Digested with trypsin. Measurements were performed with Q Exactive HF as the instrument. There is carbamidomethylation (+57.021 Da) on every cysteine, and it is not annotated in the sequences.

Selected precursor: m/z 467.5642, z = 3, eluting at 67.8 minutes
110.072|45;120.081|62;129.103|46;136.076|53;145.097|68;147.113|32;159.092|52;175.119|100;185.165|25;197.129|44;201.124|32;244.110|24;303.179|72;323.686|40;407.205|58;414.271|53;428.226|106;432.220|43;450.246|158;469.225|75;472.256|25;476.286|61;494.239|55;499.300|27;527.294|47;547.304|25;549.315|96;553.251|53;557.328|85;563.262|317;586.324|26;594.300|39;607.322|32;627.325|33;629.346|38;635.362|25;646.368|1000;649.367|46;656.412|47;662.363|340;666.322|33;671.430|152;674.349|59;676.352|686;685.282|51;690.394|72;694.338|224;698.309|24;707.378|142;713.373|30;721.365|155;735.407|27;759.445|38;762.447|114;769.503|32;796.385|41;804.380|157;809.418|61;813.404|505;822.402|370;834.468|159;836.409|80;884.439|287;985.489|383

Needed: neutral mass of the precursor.
Using (m/z − 1.00728) × 3, the mass is 1399.671 Da.

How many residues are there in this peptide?
Peptide length = 12 residues.

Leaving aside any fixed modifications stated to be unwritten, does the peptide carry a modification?
No, none to report.

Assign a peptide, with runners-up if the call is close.
TAGWTAHIMEQR (confidence 99%)

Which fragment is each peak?
110.072 is immonium H, 145.097 is a2, 159.092 is immonium W, 175.119 is y1, 303.179 is y2, 407.205 is y6^2, 432.220 is y3, 563.262 is y4, 676.352 is y5, 796.385 is y6-NH3, 813.404 is y6, 884.439 is y7, 985.489 is y8